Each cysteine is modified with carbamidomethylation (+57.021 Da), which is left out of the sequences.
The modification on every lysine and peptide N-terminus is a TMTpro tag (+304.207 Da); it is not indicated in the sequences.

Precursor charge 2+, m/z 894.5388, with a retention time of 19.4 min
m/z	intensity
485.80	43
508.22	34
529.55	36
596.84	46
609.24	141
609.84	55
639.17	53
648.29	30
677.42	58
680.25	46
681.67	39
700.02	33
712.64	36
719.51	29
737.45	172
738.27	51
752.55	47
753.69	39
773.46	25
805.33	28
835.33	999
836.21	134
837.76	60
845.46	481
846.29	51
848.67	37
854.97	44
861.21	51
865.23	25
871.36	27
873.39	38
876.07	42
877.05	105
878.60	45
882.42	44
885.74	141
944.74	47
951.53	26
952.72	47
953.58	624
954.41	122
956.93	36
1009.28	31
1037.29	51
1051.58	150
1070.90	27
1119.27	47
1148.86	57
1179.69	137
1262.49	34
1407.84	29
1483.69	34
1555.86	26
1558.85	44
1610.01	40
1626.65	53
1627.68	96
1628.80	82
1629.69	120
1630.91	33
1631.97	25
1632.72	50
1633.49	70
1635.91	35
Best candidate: KTDPETGK (0.95)
Share of listed intensity explained: 48%
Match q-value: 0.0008
Source protein: Glycerol-3-phosphate dehydrogenase, mitochondrial (Gpd2, Q64521)
Taxon: Mus musculus
Assignments:
508.22,y2
609.24,y3
737.45,b1
835.33,y5
836.21,y5 isotope
885.74,precursor-H2O^2
953.58,b3
954.41,b3 isotope
1051.58,y7
1179.69,b5

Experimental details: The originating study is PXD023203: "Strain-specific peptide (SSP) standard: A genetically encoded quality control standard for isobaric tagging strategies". Sample from Mus musculus. The digestion used trypsin. Which instrument and fragmentation? Orbitrap Eclipse and CID. MS2 resolution: low (0.5 m/z tolerance).